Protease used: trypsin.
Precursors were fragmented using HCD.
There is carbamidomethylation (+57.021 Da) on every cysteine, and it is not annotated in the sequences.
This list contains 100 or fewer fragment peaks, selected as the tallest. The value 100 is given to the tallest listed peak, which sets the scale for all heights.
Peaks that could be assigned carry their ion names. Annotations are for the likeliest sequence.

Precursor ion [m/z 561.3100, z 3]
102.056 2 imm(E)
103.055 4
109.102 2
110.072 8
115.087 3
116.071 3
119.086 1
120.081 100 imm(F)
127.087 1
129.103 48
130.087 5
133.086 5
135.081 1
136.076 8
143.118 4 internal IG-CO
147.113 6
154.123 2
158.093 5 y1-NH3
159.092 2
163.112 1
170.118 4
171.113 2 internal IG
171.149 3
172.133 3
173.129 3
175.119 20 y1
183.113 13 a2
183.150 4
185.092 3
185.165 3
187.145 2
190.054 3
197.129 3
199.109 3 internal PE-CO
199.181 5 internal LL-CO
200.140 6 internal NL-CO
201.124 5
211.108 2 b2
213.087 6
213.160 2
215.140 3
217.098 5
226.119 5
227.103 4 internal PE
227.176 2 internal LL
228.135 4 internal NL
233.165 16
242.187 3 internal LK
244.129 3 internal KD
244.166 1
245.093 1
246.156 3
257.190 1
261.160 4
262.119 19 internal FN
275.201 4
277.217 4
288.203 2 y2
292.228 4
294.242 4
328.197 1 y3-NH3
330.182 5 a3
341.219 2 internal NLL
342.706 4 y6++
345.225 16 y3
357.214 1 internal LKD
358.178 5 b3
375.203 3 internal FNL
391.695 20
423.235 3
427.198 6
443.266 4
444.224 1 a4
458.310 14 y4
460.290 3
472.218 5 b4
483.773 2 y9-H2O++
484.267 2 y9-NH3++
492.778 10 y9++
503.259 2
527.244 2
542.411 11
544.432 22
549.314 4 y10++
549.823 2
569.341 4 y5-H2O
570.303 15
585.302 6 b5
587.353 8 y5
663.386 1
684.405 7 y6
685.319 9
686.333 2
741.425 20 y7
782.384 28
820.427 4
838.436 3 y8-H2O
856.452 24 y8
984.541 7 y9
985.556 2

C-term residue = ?
Arginine [R].

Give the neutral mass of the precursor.
1680.908 Da, which is the difference m/z − 1.00728 multiplied by 3.

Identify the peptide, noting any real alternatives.
- [Gln->pyro-Glu]-QVFNLLKDGPEIGLR | fairly confident

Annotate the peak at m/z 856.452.
Ion y8 is the peak at m/z 856.452: the last 8 residues (DGPEIGLR), charge 1+.

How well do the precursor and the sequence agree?
The calculated m/z comes out at 561.3139, for an error of -7.0 ppm.

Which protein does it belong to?
Diacylglycerol kinase alpha (DGKA, P23743), residues 405 to 419.

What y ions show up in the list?
y1, y2, y3, y4, y5, y6, y7, y8, y9 and y10.